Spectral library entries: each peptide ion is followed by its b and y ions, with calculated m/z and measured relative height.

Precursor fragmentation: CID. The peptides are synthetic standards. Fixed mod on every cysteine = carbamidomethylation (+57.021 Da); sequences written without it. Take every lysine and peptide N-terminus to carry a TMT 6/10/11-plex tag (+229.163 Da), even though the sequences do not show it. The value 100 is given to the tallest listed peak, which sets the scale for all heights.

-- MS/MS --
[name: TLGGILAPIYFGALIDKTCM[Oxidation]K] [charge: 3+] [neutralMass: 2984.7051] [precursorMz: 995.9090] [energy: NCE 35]
444.302 = 11 b2
558.345 = 22 b4
571.327 = 56 y5++
671.429 = 44 b5
784.513 = 56 b6
855.550 = 100 b7
961.020 = 11 y12++
1065.687 = 56 b9
1066.088 = 33 y14++
1101.669 = 56 b17++
1141.647 = 11 y5
1152.193 = 22 b18++
1158.149 = 44 y16++
1256.674 = 11 y6
1271.713 = 22 y19++
1305.726 = 11 b20++
1328.255 = 33 y20++
1369.758 = 11 y7
1845.072 = 22 b16

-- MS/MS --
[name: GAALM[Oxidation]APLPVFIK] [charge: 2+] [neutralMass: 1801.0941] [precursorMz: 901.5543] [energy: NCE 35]
287.192 = 4 b1
358.229 = 13 b2
376.276 = 26 y1
429.266 = 27 b3
489.360 = 13 y2
542.350 = 38 b4
636.428 = 31 y3
689.385 = 28 b5
735.497 = 2 y4
760.422 = 38 b6
832.549 = 58 y5
857.475 = 2 b7
945.633 = 4 y6
970.559 = 27 b8
1042.686 = 100 y7
1113.723 = 41 y8
1166.681 = 14 b10
1260.759 = 13 y9
1313.749 = 7 b11
1373.843 = 6 y10
1426.833 = 14 b12
1444.880 = 5 y11
1515.917 = 1 y12

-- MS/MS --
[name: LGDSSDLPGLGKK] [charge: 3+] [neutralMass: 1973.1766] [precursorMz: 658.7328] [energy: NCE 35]
343.254 = 5 b1
367.270 = 2 y2++
376.276 = 7 y1
395.781 = 6 y3++
400.276 = 3 b2
452.323 = 5 y4++
480.834 = 13 y5++
515.303 = 49 b3
529.360 = 46 y6++
585.902 = 100 y7++
602.335 = 3 b4
643.416 = 5 y8++
686.932 = 3 y9++
689.367 = 2 b5
730.448 = 75 y10++
733.534 = 3 y2
787.961 = 4 y11++
790.555 = 14 y3
799.961 = 9 b12++
804.394 = 88 b6
816.472 = 21 y12++
903.639 = 5 y4
917.478 = 20 b7
960.661 = 6 y5
1014.531 = 4 b8
1057.713 = 15 y6
1071.552 = 3 b9
1170.797 = 2 y7
1184.636 = 1 b10

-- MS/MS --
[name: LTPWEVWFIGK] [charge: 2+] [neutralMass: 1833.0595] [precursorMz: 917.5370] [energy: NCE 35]
343.254 = 34 b1
376.276 = 15 y1
433.297 = 44 y2
444.302 = 53 b2
489.802 = 1 y6++
541.355 = 1 b3
546.381 = 30 y3
647.363 = 1 y8++
693.450 = 46 y4
695.890 = 2 y9++
727.434 = 9 b4
746.414 = 4 y10++
856.477 = 56 b5
879.529 = 67 y5
955.545 = 40 b6
978.597 = 39 y6
1107.640 = 18 y7
1141.624 = 25 b7
1288.693 = 26 b8
1293.719 = 8 y8
1390.772 = 100 y9
1401.777 = 24 b9
1458.798 = 7 b10
1491.820 = 30 y10

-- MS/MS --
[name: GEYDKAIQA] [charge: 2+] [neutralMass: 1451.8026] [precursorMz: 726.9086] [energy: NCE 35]
287.192 = 2 b1
416.234 = 7 b2
526.295 = 14 b5++
561.813 = 46 b6++
579.298 = 3 b3
618.355 = 84 b7++
682.385 = 100 b8++
694.325 = 61 b4
759.493 = 44 y5
874.520 = 4 y6
1037.583 = 8 y7
1051.582 = 2 b5
1122.620 = 4 b6
1166.625 = 2 y8
1235.704 = 5 b7

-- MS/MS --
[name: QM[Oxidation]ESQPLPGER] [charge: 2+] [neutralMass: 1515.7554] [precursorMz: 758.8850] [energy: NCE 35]
458.236 = 100 y4
668.373 = 100 y6
849.397 = 50 b5
883.463 = 100 y8
1059.534 = 100 b7